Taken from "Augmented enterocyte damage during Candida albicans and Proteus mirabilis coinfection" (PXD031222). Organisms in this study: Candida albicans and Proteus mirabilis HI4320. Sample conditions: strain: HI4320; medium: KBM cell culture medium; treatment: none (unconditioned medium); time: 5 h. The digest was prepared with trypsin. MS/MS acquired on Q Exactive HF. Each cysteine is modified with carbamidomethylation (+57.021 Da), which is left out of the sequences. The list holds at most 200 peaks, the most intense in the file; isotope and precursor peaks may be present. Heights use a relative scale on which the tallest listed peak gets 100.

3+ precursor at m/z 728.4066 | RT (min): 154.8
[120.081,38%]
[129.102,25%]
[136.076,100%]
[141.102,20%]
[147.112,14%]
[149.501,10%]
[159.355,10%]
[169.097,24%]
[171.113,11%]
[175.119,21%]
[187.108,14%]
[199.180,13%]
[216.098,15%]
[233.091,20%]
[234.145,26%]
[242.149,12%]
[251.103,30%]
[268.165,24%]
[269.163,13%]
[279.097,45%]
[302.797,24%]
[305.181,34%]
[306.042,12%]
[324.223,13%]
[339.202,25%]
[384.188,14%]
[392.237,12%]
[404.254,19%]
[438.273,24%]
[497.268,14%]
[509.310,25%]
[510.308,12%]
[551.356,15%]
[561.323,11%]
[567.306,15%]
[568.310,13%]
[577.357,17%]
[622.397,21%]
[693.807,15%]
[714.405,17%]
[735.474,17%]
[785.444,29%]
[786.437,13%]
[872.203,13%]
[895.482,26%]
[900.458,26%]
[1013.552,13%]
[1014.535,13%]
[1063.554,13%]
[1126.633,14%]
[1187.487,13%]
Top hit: APGLAVILVGDNPASQIYVASK
Confidence in the match: very strong
Theoretical neutral mass: 2182.1998 Da
Matched intensity: 50%
From protein: Bifunctional protein FolD (folD, B4F1G5)
Residues: 33-54
Taxon: Proteus mirabilis
Measured neutral mass: 2182.198 Da
Stretches of unproven order: A1-P2, G3-L4, A5-V6, V9-A14, S15-I17
Peaks accounted for: 129.10: y1-H2O; 136.08: imm. Y; 141.10: a2; 147.11: y1; 169.10: b2; 234.15: y2; 242.15: internal-GLA; 268.17: internal-PGL; 305.18: y3; 339.20: b4; 384.19: internal-PASQ; 392.24: b5-H2O; 404.25: y4; 438.27: internal-PGLAV; 497.27: internal-PASQI; 509.31: b6; 510.31: b6 13C; 551.36: internal-PGLAVI; 567.31: y5; 622.40: b7; 735.47: b8; 895.48: y8
Probably mixed in: YDVTSEYAQLLDAHAAFLR, charge 3, m/z 728.36; its peaks: 175.12: y1; 279.10: b2; 714.41: y6; 785.44: y7; 1013.55: y9; 1126.63: y10